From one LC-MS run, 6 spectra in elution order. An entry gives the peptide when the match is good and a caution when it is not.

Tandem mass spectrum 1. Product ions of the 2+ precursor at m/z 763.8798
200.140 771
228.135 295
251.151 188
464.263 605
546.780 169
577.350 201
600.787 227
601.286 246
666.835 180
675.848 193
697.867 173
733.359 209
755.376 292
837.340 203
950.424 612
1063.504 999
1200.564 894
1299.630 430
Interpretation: NLVHIITHGEEKD plus a sodium ion in place of a proton (+21.982 Da), site not determined
Confidence: 40%
Also possible: none found
Explained peaks: 1063.504 y9, 1200.564 y10, 200.140 a2, 950.424 y8, 464.263 b4, 1299.630 y11, 228.135 b2, 755.376 prec-NH3(2+), 601.286 y10(2+)+i, 600.787 y10(2+), 837.340 y7, 577.350 b5, 251.151 internal HI, 697.867 y12-H2O(2+)

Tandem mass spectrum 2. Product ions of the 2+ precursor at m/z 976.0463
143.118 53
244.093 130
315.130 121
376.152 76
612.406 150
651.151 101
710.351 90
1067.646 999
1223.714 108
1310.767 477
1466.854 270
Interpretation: AVNEAGVSK(+27.99)PSATVGPVIVK
Confidence: 40%
Also possible: none found
Explained peaks: 1067.646 y11, 1310.767 y13, 1466.854 y15, 612.406 y6, 244.093 internal NE, 315.130 internal NEA, 710.351 b8-H2O, 143.118 a2

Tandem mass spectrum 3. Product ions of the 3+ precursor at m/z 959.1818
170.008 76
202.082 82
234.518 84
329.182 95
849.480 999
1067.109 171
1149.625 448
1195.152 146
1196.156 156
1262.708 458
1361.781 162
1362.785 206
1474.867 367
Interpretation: LTNSAGEATETLNVIVLDK(+57.02)PGPPTGPVK
Confidence: 25%
Also possible: LTNSAGEATETLNVIVLD(+57.02)KPGPPTGPVK, probability 15%
Too few site-determining ions to place the modification firmly.
Explained peaks under the best match: 849.480 y9, 1262.708 y12, 1149.625 y11, 1474.867 y14, 1362.785 y13+i, 1361.781 y13, 1195.152 y23(2+), 329.182 b3, 202.082 internal NS

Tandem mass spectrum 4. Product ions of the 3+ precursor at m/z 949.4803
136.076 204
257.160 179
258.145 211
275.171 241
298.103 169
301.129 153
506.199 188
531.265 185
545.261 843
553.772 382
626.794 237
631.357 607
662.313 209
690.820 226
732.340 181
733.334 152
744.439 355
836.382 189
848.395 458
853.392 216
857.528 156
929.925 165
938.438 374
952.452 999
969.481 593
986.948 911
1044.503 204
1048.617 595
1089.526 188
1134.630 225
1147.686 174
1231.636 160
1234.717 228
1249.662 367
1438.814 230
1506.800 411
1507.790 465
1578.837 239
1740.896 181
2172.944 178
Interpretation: QE(+57.02)AHFSLVHYAGTVDYNILGWLQK
Confidence: 20%
Also possible: QEAH(+57.02)FSLVHYAGTVDYNILGWLQK, probability 15%
Too few site-determining ions to place the modification firmly.
Explained peaks under the best match: 952.452 b8-NH3, 986.948 b17-NH3(2+), 545.261 b9-NH3(2+), 631.357 y5, 969.481 b8, 1507.790 y13+i, 848.395 b15-NH3(2+), 1506.800 y13, 553.772 b9(2+), 938.438 b16(2+), 1249.662 y10, 744.439 y6, 275.171 y2, 626.794 b10-NH3(2+), 690.820 b12-NH3(2+), 1134.630 y9, 853.392 b7-NH3, 258.145 y2-NH3, 662.313 b11-NH3(2+), 136.076 Y immonium, 506.199 b4-NH3, 1740.896 y15, 257.160 y2-H2O, 298.103 b2-NH3, 929.925 b16-NH3(2+), 1231.636 y10-H2O, 857.528 y7, 301.129 internal HY

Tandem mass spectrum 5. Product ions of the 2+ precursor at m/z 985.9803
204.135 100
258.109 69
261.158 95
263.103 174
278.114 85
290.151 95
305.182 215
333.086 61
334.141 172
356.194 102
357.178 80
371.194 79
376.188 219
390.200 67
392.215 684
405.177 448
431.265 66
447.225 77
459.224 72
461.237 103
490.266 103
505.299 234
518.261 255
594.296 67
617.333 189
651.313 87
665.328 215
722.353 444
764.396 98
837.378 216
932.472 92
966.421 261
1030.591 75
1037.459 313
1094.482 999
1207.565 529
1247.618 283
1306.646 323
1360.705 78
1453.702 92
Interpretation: unknown

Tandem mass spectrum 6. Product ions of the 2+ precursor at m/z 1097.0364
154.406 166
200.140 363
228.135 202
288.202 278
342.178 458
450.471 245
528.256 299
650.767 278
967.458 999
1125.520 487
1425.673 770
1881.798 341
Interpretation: (+57.02)-AVNWAGIGELSAPSSLFEC(+57.02)K
Confidence: 40%
Also possible: none found
Explained peaks: 967.458 y8, 1125.520 y10, 342.178 b3, 200.140 a2, 528.256 b4, 228.135 b2

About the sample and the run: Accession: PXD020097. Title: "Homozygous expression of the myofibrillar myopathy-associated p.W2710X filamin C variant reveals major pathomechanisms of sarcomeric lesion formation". Sample: Mus musculus. Conditions of this sample: material: soleus muscle fiber sarcoplasm, laser-microdissected; extract: tryptic digest. Proteins were subjected to digestion with trypsin. The data come from Q Exactive.